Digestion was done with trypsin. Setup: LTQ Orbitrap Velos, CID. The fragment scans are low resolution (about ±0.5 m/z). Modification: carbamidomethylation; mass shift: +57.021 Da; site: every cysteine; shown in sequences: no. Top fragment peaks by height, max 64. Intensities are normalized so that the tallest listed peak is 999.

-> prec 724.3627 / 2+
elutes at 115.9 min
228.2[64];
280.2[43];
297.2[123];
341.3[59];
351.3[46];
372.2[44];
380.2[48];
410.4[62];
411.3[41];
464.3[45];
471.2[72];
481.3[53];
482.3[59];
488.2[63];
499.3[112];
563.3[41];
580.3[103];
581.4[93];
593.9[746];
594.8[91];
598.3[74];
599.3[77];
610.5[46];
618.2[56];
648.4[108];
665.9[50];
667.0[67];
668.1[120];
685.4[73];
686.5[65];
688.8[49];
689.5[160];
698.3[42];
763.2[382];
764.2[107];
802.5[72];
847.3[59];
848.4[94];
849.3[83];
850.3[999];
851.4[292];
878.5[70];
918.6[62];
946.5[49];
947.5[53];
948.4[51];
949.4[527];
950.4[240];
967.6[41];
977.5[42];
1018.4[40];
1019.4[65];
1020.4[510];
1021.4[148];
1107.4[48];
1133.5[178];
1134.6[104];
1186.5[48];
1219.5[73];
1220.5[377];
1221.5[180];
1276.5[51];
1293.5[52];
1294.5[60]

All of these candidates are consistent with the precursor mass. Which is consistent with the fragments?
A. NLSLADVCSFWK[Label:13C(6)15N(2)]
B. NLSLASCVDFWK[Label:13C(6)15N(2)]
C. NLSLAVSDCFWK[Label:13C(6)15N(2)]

Final answer: C, NLSLAVSDCFWK[Label:13C(6)15N(2)].

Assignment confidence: 0.99
Labelled peaks: 850.3 y6; 949.4 y7; 1020.4 y8; 763.2 y5; 1220.5 y10; 851.4 y6+i; 950.4 y7+i; 1221.5 y10+i; 1133.5 y9; 1021.4 y8+i; 297.2 b3-18; 499.3 b5; 648.4 y4; 764.2 y5+i; 1134.6 y9+i; 580.3 b6-18; 598.3 b6; 685.4 b7; 228.2 b2; 488.2 y3; 341.3 y2; 482.3 b5-17; 481.3 b5-18; 1293.5 b11; 1276.5 b11-17; 1107.4 b10